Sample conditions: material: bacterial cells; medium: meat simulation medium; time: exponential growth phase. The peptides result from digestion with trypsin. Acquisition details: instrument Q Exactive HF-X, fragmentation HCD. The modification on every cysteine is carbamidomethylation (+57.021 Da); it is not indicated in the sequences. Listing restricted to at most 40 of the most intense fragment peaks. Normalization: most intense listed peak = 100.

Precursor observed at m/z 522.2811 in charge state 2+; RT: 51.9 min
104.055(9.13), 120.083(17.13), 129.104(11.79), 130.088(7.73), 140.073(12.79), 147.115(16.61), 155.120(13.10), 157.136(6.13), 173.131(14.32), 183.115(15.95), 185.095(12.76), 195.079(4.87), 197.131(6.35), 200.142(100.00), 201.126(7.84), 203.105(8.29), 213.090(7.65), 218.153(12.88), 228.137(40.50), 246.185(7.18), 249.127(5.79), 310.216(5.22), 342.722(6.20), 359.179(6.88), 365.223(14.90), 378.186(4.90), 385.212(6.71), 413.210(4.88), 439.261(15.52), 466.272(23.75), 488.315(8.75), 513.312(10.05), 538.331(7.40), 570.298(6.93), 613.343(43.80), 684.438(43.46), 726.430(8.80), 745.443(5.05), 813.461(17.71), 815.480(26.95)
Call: ETSLFTFAK
Match confidence: 0.99
Precursor error: +13.5 ppm | Backbone bonds with an ion: 7 of 8 | From protein: ABC transporter ATP-binding protein (RAK27_03775, A0AAW9K027) | Residues: 537-545
Peaks accounted for: 120.083 [F immonium], 129.104 [y1-H2O], 130.088 [y1-NH3], 147.115 [y1], 200.142 [y2-H2O], 201.126 [y2-NH3], 203.105 [a2], 213.090 [b2-H2O], 218.153 [y2], 365.223 [y3], 413.210 [b4-H2O], 466.272 [y4], 613.343 [y5], 726.430 [y6], 813.461 [y7]